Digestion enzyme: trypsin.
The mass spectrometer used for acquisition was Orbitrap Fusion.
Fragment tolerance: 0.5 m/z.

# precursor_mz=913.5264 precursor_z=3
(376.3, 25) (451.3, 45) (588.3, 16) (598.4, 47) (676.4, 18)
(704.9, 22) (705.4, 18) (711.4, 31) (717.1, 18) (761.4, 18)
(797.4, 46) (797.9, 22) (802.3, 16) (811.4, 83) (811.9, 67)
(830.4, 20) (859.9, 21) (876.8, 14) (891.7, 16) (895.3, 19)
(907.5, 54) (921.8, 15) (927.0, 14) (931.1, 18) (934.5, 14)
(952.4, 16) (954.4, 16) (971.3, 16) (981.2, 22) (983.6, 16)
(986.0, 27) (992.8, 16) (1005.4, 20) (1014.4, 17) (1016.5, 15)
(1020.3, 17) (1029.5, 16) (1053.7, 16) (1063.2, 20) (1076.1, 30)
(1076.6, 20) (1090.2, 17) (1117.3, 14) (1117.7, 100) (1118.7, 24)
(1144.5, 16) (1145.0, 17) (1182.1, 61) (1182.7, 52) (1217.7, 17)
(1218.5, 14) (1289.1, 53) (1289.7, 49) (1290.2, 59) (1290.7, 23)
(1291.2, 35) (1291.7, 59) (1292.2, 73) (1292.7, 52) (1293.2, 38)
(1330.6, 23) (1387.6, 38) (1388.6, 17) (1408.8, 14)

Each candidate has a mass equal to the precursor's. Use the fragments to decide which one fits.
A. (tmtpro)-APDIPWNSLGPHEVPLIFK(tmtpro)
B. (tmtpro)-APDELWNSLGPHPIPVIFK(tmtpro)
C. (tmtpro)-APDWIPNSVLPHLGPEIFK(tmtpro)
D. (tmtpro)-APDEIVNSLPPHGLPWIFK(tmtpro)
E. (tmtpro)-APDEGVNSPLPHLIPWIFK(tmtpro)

The peptide is (tmtpro)-APDELWNSLGPHPIPVIFK(tmtpro) (B). Matched b and y ion counts: 13 for A, 24 for B, 10 for C, 12 for D and 12 for E.

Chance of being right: 0.99
Fragment ions:
y7	1117.7
b12++	811.4
y18++	1182.1
y5	907.5
y2	598.4
y1	451.3
b10	1387.6
y3	711.4
y16++	1076.1
b1	376.3
y7 iso1	1118.7
b9	1330.6
y10++	704.9
b13++	859.9
b5	830.4
y11++	761.4
y9++	676.4
b8	1217.7
b18++	1145.0
b16++	1014.4
b10 iso1	1388.6
b12-H2O++ or a5	802.3
b3	588.3
b6	1016.5
y10	1408.8